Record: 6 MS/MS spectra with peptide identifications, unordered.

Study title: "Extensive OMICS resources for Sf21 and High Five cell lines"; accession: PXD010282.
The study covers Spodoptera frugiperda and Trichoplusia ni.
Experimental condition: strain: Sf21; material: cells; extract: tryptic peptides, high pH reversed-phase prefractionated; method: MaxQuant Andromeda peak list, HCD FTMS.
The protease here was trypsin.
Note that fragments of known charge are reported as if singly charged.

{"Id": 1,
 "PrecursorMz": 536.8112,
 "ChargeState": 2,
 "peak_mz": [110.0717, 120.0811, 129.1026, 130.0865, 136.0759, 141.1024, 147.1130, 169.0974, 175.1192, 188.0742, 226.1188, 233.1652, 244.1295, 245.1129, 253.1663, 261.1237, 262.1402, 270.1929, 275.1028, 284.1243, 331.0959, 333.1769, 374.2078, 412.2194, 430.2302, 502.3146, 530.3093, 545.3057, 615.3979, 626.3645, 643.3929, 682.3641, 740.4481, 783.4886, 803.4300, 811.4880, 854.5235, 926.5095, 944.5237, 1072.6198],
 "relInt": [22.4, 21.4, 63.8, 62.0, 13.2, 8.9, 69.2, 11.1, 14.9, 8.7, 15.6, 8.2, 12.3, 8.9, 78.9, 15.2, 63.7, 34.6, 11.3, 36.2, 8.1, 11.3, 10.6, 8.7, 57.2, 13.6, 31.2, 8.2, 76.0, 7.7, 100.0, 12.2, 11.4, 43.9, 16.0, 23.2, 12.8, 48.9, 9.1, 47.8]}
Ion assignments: 147.1130 -> y1 +K, 262.1402 -> y2 +D, 333.1769 -> y3 +A, 430.2302 -> y4 +P, 803.4300 -> y7 +PYL, 270.1929 -> b2 +LR, 530.3093 -> b4 +PY, 643.3929 -> b5 +L, 740.4481 -> b6 +P, 811.4880 -> b7 +A, 926.5095 -> b8 +D, 129.1026 -> y1-18, 130.0865 -> y1-17, 244.1295 -> y2-18, 245.1129 -> y2-17, 412.2194 -> y4-18, 253.1663 -> b2-17, 626.3645 -> b5-17, 502.3146 -> a4, 615.3979 -> a5, 783.4886 -> a7, 1072.6198 -> precursor, 141.1024 -> internal PA-28, 169.0974 -> internal PA, 261.1237 -> internal PY, 284.1243 -> internal PAD, 374.2078 -> internal PYL, 136.0759 -> Y immonium
First choice: LRPYLPADK
Confidence in the match: almost certain, 99%
PTMs: none; Precursor mass error: +0.2 ppm; Intensity explained: 87%; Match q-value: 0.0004; Order not shown by the fragments: L1-R2, P3-Y4

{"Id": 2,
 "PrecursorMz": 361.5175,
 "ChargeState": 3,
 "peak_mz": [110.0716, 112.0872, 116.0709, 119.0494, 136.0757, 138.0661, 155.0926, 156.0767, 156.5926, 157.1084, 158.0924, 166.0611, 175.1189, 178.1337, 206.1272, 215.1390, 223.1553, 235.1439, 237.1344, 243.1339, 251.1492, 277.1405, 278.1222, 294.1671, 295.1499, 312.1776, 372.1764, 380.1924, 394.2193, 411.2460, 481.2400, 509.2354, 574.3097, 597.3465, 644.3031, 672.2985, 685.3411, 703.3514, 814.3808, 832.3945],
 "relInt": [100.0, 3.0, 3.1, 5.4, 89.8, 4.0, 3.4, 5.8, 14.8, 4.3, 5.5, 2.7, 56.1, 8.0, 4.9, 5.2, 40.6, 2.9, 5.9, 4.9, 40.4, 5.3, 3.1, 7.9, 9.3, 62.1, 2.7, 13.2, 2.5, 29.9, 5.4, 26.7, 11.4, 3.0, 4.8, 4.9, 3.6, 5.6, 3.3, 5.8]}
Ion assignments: 175.1189 -> y1 +R, 312.1776 -> y2 +H, 156.5926 -> y2^2+, 411.2460 -> y3 +V, 206.1272 -> y3^2+, 574.3097 -> y4 +Y, 703.3514 -> y5 +E, 832.3945 -> y6 +E, 251.1492 -> b2 +HI, 380.1924 -> b3 +E, 509.2354 -> b4 +E, 672.2985 -> b5 +Y, 157.1084 -> y1-18, 158.0924 -> y1-17, 294.1671 -> y2-18, 295.1499 -> y2-17, 394.2193 -> y3-17, 685.3411 -> y5-18, 814.3808 -> y6-18, 223.1553 -> a2, 481.2400 -> a4, 644.3031 -> a5, 215.1390 -> internal IE-28, 237.1344 -> internal VH, 243.1339 -> internal IE, 372.1764 -> internal IEE, 110.0716 -> H immonium, 112.0872 -> R-17 immonium, 136.0757 -> Y immonium
First choice: HIEEYVHR
Confidence in the match: almost certain, 99%
PTMs: none; Precursor mass error: +0.2 ppm; Intensity explained: 92%; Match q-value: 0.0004; Order not shown by the fragments: H1-I2

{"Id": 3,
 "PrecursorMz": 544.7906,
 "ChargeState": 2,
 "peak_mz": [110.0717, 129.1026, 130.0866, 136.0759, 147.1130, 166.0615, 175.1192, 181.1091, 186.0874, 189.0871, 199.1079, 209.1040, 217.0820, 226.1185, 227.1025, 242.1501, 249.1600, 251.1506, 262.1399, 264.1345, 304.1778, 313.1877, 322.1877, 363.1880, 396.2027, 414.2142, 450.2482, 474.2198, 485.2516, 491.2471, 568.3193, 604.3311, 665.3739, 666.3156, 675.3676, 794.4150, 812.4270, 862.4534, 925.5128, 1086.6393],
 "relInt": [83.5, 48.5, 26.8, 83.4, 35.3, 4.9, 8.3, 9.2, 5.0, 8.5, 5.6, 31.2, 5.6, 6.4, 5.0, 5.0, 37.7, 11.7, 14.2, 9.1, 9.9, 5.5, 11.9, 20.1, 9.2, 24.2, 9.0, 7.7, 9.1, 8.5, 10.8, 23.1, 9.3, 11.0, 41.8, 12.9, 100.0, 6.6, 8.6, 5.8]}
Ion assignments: 147.1130 -> y1 +K, 262.1399 -> y2 +D, 363.1880 -> y3 +T, 491.2471 -> y4 +Q, 604.3311 -> y5 +L, 675.3676 -> y6 +A, 812.4270 -> y7 +H, 925.5128 -> y8 +L, 414.2142 -> b3 +YLH, 485.2516 -> b4 +A, 129.1026 -> y1-18, 130.0866 -> y1-17, 474.2198 -> y4-17, 794.4150 -> y7-18, 396.2027 -> b3-18, 249.1600 -> a2, 181.1091 -> internal HA-28, 189.0871 -> internal TD-28, 209.1040 -> internal HA, 217.0820 -> internal TD, 242.1501 -> internal LQ, 251.1506 -> internal LH, 313.1877 -> internal ALQ, 322.1877 -> internal LHA, 450.2482 -> internal HALQ, 110.0717 -> H immonium, 136.0759 -> Y immonium
First choice: YLHALQTDK
Confidence in the match: almost certain, 99%
PTMs: none; Precursor mass error: +0.4 ppm; Intensity explained: 88%; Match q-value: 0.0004; From protein: Integrin-linked protein kinase (LOC118272713, A0A2H1V9X2); Protein positions: 312-320; Taxon: Spodoptera frugiperda; Order not shown by the fragments: none

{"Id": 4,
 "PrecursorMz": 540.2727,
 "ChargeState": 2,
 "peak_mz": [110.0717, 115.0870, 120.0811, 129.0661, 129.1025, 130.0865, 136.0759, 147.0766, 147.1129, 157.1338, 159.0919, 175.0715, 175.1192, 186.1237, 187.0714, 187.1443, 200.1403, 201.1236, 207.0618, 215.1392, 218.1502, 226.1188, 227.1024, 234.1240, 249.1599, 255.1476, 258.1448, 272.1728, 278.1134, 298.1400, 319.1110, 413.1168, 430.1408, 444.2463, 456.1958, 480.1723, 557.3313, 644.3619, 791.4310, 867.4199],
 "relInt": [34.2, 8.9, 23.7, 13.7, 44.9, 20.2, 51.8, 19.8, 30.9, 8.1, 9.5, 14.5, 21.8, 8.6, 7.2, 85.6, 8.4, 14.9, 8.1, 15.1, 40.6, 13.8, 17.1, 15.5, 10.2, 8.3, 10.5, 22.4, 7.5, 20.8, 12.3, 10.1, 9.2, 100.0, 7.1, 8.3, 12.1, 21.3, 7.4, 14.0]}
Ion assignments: 147.1129 -> y1 +K, 218.1502 -> y2 +A, 444.2463 -> y4 +PE, 557.3313 -> y5 +I, 644.3619 -> y6 +S, 791.4310 -> y7 +F, 175.0715 -> b2 +SS, 129.1025 -> y1-18, 130.0865 -> y1-17, 200.1403 -> y2-18, 201.1236 -> y2-17, 147.0766 -> a2, 298.1400 -> internal PEA, 120.0811 -> F immonium
First choice: SSNFSIPEAK
Confidence in the match: almost certain, 99%
PTMs: none; Precursor mass error: +1.3 ppm; Intensity explained: 46%; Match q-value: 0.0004; Order not shown by the fragments: P7-E8

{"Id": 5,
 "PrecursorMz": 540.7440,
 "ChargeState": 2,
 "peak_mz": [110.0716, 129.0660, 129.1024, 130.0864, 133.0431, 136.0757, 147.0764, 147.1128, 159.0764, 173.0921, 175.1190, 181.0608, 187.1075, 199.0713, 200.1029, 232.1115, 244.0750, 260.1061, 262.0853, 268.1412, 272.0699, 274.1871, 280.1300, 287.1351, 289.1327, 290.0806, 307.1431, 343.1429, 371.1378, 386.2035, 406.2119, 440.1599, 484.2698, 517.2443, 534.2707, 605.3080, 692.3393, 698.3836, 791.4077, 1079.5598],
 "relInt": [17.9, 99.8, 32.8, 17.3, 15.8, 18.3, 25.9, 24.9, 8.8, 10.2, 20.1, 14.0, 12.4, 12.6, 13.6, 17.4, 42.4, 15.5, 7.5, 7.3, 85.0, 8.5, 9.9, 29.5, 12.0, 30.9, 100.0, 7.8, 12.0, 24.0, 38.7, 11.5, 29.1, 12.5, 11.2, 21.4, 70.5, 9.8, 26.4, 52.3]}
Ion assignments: 147.1128 -> y1 +K, 307.1431 -> y2 +C[Carbamidomethyl], 406.2119 -> y3 +V, 534.2707 -> y4 +Q, 605.3080 -> y5 +A, 692.3393 -> y6 +S, 791.4077 -> y7 +V, 290.0806 -> b2 +EC[Carbamidomethyl], 129.1024 -> y1-18, 130.0864 -> y1-17, 289.1327 -> y2-18, 517.2443 -> y4-17, 272.0699 -> b2-18, 371.1378 -> b3-18, 262.0853 -> a2, 159.0764 -> internal SA, 187.1075 -> internal VS, 200.1029 -> internal AQ, 232.1115 -> internal C[Carbamidomethyl]V-28, 260.1061 -> internal C[Carbamidomethyl]V, 287.1351 -> internal SAQ, 386.2035 -> internal VSAQ, 133.0431 -> C(cam) immonium
First choice: EC[Carbamidomethyl]VSAQVC[Carbamidomethyl]K
Confidence in the match: almost certain, 99%
PTMs: carbamidomethylation on C2 and carbamidomethylation on C8; Precursor mass error: -0.5 ppm; Intensity explained: 62%; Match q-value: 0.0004; Order not shown by the fragments: E1-C2

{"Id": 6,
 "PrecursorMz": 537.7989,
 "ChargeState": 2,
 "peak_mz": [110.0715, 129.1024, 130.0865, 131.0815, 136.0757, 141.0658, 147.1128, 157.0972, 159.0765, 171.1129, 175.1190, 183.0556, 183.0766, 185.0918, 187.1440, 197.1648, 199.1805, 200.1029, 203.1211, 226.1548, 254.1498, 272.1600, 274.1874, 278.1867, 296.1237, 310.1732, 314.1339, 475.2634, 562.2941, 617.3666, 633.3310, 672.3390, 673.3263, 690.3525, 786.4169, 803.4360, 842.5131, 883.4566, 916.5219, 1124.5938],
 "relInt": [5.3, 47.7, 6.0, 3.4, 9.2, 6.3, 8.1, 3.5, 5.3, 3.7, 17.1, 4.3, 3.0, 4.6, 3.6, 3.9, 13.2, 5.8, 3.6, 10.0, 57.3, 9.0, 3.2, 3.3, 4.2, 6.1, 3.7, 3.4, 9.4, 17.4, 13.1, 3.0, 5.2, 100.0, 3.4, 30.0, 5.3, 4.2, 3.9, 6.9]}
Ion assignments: 175.1190 -> y1 +R, 274.1874 -> y2 +V, 475.2634 -> y4 +NS, 562.2941 -> y5 +S, 633.3310 -> y6 +A, 690.3525 -> y7 +G, 803.4360 -> y8 +I, 916.5219 -> y9 +L, 159.0765 -> b2 +GT, 272.1600 -> b3 +L, 672.3390 -> y7-18, 673.3263 -> y7-17, 786.4169 -> y8-17, 141.0658 -> b2-18, 254.1498 -> b3-18, 883.4566 -> b10-17, 131.0815 -> a2, 171.1129 -> internal IG
First choice: GTLIGASNSVR
Confidence in the match: almost certain, 99%
PTMs: none; Precursor mass error: +0.3 ppm; Intensity explained: 61%; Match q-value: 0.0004; Order not shown by the fragments: G1-T2, N8-S9